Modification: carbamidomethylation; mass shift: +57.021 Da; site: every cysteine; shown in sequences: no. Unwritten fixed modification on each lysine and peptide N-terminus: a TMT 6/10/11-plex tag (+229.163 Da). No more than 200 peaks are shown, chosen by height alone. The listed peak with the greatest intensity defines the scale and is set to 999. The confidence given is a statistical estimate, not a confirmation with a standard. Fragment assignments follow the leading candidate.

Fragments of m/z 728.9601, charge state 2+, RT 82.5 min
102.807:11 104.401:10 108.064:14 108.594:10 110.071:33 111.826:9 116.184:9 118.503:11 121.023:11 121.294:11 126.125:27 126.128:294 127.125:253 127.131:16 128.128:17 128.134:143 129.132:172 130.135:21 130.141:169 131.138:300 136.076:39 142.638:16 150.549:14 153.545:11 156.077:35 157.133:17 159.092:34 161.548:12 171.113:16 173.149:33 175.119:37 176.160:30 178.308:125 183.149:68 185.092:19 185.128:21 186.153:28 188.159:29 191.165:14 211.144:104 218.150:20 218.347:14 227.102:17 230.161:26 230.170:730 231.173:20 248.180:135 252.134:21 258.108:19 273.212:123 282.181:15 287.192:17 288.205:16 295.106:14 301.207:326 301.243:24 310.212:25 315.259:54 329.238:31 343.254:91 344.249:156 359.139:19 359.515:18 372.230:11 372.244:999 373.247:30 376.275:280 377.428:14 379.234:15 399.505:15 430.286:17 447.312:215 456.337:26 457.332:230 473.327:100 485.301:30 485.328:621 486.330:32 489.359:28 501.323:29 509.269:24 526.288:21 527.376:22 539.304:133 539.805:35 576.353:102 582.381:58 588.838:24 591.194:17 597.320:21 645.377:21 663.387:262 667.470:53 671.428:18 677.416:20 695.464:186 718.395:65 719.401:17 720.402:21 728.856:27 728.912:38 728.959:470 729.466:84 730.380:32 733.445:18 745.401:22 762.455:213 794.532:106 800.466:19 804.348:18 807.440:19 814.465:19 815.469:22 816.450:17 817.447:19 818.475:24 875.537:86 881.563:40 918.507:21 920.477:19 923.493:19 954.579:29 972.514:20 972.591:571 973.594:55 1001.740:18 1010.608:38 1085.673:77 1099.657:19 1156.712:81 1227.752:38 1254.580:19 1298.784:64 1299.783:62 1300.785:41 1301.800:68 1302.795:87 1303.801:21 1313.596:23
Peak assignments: {"126.125": "tag reporter", "126.128": "tag reporter", "127.125": "tag reporter", "127.131": "tag reporter", "128.128": "tag reporter", "128.134": "tag reporter", "129.132": "tag reporter", "130.135": "tag reporter", "130.141": "tag reporter", "131.138": "tag reporter", "157.133": "internal AL-CO", "183.149": "internal LP-CO", "185.128": "internal AL", "211.144": "internal LP", "230.170": "cleaved tag", "231.173": "cleaved tag isotope", "273.212": "a1", "282.181": "internal ALP", "301.207": "b1", "310.212": "internal PIV", "344.249": "a2", "372.244": "b2", "373.247": "b2 isotope", "376.275": "y1", "430.286": "y2-NH3", "447.312": "y2", "457.332": "a3", "485.328": "b3", "486.330": "b3 isotope", "526.288": "internal PIVSE", "576.353": "y3", "582.381": "b4", "597.320": "internal PIVSEA", "645.377": "y4-H2O", "663.387": "y4", "667.470": "a5", "695.464": "b5", "728.959": "precursor²⁺", "729.466": "precursor²⁺ isotope", "762.455": "y5", "794.532": "b6", "875.537": "y6", "881.563": "b7", "954.579": "y7-H2O", "972.591": "y7", "973.594": "y7 isotope", "1010.608": "b8", "1085.673": "y8", "1156.712": "y9"}
Candidate: AALPIVSEAK (99%)
Elemental formula: C61[13C]8H119N13[15N]2O18
Mass error: -0.7 ppm
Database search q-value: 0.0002
Protein match: Chymotrypsinogen B (Ctrb1, Q9CR35)
Location: 176-185
Order not shown by the fragments: none

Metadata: The sample material stems from Mus musculus. Experimental condition: material: jejunal tissue. Cleaved with trypsin. Instrument used: Orbitrap Fusion Lumos. Fragmentation used: HCD.